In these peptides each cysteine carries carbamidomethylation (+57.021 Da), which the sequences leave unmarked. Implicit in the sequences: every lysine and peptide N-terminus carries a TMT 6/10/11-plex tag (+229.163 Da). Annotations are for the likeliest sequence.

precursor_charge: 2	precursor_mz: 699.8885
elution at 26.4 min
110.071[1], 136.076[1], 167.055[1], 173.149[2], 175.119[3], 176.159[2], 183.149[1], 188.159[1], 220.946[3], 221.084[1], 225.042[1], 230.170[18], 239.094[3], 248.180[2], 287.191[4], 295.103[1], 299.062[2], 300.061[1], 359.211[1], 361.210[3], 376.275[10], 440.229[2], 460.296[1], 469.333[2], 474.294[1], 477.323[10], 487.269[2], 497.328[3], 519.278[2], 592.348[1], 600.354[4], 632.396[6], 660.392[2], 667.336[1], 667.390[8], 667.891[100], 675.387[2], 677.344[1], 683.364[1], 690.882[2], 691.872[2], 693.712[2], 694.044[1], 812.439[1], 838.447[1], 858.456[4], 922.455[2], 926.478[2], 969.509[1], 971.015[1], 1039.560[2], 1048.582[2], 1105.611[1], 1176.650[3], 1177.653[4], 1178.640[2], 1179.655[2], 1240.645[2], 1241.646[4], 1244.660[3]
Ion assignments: 376.28 y1 +K, 477.32 y2 +T, 592.35 y3 +D, 287.19 b1 +G, 497.33 b3 +PI, 660.39 b4 +Y, 922.46 b6 +M[Oxidation]D, 460.30 y2-NH3, 675.39 y4-CH4SO, 838.45 y5-CH4SO, 1048.58 y7-CH4SO, 858.46 b6-CH4SO, 469.33 a3, 632.40 a4, 667.89 precursor-CH4SO 2+, 690.88 precursor-H2O 2+, 136.08 immonium Y, 230.17 whole tag
Leading candidate: GPIYM[Oxidation]DTK
Estimated confidence: 90%
Other possibilities: -
PTMs: oxidation on M5; Formula: C57[13C]8H105N11[15N]2O18S; Mass error: -0.4 ppm; Explained intensity: 67%; Bonds covered: 6 of 7; Species: Oceanidesulfovibrio marinus; Precursor neutral mass: 1397.762 Da

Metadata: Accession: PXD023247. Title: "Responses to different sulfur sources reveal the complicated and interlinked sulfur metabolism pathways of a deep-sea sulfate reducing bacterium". The sample was prepared from Oceanidesulfovibrio marinus. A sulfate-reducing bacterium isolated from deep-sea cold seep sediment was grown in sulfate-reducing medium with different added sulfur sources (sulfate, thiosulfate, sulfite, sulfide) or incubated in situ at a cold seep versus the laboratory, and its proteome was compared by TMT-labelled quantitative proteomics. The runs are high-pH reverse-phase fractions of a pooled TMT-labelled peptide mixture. Sample conditions: run type: fraction series; strain: CS1; material: cells. Peptides were generated by digestion with trypsin. Spectra from Q Exactive Plus, fragmentation method HCD.